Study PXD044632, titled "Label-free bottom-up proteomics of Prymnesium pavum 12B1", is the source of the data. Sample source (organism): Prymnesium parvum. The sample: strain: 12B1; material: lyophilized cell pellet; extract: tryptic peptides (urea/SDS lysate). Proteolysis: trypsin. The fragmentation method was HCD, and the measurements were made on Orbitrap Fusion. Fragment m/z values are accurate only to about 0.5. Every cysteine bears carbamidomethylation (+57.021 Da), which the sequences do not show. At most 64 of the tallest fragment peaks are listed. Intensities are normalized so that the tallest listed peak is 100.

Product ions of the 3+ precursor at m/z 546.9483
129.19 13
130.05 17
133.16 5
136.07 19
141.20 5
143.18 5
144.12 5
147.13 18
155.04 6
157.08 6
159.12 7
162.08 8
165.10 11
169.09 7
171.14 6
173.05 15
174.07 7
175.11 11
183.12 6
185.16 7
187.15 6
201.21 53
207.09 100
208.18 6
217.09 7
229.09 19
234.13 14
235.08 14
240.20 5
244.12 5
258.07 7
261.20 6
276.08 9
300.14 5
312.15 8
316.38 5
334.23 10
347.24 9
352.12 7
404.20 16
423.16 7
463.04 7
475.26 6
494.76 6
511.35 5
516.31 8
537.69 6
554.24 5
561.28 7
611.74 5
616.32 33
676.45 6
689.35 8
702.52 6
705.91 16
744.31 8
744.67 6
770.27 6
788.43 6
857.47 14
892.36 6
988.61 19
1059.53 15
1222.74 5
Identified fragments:
130.05 y1-NH3+
136.07 imm(Y)
147.13 y1+
201.21 a2+
217.09 y2-NH3+
229.09 b2+
234.13 y2+
404.20 y4+
494.76 y9++
611.74 y11++
616.32 y6+
705.91 y13++
744.31 y7+
857.47 y8+
988.61 y9+
1059.53 y10+
1222.74 y11+
Match: VESTYAMLKPDVASK (very high, 99%)
Molecular formula: C72H119N17O24S
Theoretical neutral mass: 1637.8335 Da
Share of listed intensity explained: 40%
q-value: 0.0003
Protein: Nucleoside diphosphate kinase (AB1Y20_021388, A0AB34JJF8)
Species: Prymnesium parvum
Residues whose order the peaks leave open: V1-E2, S3-T4, P10-D11, V12-A13